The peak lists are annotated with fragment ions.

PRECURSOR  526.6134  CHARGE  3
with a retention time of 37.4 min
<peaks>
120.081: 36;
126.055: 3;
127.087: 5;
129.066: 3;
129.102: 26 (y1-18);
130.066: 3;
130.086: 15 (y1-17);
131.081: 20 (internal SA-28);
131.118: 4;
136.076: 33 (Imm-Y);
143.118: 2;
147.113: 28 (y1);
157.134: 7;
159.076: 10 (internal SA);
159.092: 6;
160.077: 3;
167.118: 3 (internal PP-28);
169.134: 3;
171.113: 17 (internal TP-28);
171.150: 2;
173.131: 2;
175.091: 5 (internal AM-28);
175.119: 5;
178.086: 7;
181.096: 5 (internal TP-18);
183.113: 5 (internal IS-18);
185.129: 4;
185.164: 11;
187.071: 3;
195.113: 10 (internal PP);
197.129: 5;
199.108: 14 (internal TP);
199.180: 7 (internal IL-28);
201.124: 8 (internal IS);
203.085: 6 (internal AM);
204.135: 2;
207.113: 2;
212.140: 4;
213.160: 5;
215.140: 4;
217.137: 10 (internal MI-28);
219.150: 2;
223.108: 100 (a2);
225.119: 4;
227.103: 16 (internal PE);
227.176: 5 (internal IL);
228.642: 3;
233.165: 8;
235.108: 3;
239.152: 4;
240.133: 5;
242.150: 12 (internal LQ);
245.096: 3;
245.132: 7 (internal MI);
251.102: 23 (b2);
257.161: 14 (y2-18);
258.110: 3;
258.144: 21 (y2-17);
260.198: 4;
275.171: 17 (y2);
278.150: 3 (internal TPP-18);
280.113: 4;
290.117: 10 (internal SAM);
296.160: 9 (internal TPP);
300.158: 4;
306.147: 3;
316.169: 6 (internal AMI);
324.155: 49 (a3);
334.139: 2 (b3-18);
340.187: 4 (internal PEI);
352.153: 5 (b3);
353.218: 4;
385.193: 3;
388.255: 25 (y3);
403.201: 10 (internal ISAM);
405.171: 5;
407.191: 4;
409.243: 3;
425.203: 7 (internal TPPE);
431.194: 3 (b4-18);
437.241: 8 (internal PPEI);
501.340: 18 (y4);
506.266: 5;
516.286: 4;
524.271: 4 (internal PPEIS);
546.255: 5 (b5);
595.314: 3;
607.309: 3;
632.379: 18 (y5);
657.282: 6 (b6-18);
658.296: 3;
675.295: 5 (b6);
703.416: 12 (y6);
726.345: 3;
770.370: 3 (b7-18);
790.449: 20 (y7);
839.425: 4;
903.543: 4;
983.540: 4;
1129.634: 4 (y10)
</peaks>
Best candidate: SYTPPEISAMILQK
Match confidence: very high, 99%
Modified residues: none | Mass error: +0.8 ppm | Matched intensity: 74% | Cleavages seen: 12 of 13 | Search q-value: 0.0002 | Measured neutral mass: 1576.818 Da | Order taken from the database: S1-Y2

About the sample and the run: Protein digestion was performed with trypsin. Peptides were fragmented with HCD and the spectra were recorded on Q Exactive HF.